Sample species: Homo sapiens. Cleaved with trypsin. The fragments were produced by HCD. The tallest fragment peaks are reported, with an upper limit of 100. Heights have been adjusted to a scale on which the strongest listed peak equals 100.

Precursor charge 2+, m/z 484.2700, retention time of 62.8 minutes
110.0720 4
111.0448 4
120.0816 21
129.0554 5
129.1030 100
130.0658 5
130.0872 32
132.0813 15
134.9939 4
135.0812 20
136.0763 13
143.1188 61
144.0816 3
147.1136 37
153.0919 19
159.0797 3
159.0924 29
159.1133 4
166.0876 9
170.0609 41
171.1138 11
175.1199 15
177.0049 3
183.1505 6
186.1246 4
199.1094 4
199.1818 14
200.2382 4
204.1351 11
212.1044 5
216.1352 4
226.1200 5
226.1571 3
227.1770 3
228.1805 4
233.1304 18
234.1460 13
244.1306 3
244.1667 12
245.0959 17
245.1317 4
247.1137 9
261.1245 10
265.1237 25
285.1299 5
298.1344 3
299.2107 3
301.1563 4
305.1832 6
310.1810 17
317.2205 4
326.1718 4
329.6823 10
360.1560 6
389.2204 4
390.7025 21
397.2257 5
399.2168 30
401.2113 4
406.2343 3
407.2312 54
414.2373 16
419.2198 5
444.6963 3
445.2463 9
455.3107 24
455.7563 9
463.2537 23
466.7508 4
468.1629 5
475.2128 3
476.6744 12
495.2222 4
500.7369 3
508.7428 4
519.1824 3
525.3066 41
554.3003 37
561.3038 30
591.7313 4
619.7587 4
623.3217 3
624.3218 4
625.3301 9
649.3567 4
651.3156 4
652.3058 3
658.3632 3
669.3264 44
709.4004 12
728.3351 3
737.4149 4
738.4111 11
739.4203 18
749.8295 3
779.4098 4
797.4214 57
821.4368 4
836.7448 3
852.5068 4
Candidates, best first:
1) GLKDFPYK (confidence 0.99)
Monoisotopic mass: 966.5175 Da; Mass error: +8.2 ppm; Share of listed intensity explained: 53%; Source protein: Protein-arginine deiminase type-1 (PADI1, Q9ULC6); Protein positions: 377-384; Organism: Homo sapiens; Measured neutral mass: 966.525 Da
Ion assignments: 147.1136 (y1+); 310.1810 (y2+); 407.2312 (y3+); 554.3003 (y4+); 669.3264 (y5+); 797.4214 (y6+); 399.2168 (y6++); 455.7563 (y7++); 171.1138 (b2+); 299.2107 (b3+); 414.2373 (b4+); 561.3038 (b5+); 658.3632 (b6+); 329.6823 (b6++); 821.4368 (b7+); 129.1030 (y1-H2O+); 130.0872 (y1-NH3+); 389.2204 (y3-H2O+); 651.3156 (y5-H2O+); 652.3058 (y5-NH3+); 779.4098 (y6-H2O+); 390.7025 (y6-NH3++); 199.1094 (b4-NH3++); 143.1188 (a2+); 216.1352 (int(KD-CO)); 233.1304 (int(PY-CO)); 244.1306 (int(KD)); 245.1317 (int(FP)); 261.1245 (int(PY)); 360.1560 (int(DFP)); 120.0816 (immonium F); 136.0763 (immonium Y)